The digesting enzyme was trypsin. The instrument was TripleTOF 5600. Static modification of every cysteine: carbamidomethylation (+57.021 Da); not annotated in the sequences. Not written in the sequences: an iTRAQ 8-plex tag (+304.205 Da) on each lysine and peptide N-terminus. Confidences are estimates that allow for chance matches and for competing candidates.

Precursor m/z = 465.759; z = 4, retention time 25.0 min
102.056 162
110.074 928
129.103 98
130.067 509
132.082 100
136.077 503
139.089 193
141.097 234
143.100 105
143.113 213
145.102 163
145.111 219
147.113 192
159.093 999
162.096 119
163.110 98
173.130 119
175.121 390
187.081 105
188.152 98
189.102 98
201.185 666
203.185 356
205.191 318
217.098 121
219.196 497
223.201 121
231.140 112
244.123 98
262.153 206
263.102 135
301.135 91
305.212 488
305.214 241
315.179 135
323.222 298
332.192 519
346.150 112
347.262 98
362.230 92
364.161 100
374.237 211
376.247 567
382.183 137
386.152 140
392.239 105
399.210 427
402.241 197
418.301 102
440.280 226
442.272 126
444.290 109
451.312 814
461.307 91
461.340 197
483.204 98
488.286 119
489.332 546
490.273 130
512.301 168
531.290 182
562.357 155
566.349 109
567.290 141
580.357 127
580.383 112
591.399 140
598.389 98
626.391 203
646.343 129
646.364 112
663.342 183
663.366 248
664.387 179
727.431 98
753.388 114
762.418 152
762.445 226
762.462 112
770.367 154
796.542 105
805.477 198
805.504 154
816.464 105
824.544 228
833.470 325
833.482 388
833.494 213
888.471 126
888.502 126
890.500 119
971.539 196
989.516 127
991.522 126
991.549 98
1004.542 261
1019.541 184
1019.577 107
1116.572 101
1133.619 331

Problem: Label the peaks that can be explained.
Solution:
- immonium E, 102.056
- immonium W, 159.093
- cleaved tag, 305.212
- b3++, 332.192
- y1, 451.312
- b1, 461.307
- y2-H2O, 562.357
- y2, 580.357
- b3-NH3, 646.343
- b3, 663.366
- y3, 727.431
- b4, 762.445
- a5, 805.477
- b5-NH3, 816.464
- b5, 833.482
- b6, 1019.541
- b7-NH3, 1116.572
- b7, 1133.619

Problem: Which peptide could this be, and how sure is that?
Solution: {"RSDVAWNFEK": "99%"}

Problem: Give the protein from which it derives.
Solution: Glutathione peroxidase (GPX2, A0ABI7ZG21), residues 146 to 155.